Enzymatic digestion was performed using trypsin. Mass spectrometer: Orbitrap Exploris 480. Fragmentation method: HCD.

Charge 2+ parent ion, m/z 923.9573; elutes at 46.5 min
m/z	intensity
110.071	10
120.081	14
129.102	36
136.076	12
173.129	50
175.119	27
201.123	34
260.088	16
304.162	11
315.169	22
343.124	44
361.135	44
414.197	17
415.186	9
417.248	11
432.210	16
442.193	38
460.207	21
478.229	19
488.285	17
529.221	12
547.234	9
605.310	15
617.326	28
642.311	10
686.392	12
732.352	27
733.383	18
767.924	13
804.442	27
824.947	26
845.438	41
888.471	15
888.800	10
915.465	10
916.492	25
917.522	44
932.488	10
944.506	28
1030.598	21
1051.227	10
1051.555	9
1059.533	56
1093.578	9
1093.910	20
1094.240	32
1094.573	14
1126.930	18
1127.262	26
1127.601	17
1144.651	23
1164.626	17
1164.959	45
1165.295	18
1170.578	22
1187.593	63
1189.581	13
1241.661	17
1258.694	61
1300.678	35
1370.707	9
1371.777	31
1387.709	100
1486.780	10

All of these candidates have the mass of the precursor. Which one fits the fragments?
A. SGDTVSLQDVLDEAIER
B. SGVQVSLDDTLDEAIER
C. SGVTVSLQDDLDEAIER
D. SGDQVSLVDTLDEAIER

SGDTVSLQDVLDEAIER, option A.

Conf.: 99%
Fragment matches: 1387.709 y12, 1187.593 y10, 1059.533 y9, 173.129 internal TV-CO, 343.124 b4-H2O, 361.135 b4, 845.438 y7, 442.193 b5-H2O, 1300.678 y11, 201.123 internal TV, 944.506 y8, 617.326 y5, 732.352 y6, 175.119 y1, 1170.578 y10-NH3, 460.207 b5, 488.285 y4, 260.088 b3, 432.210 a5, 529.221 b6-H2O, 417.248 y3, 304.162 y2, 642.311 b7-H2O, 1486.780 y13, 547.234 b6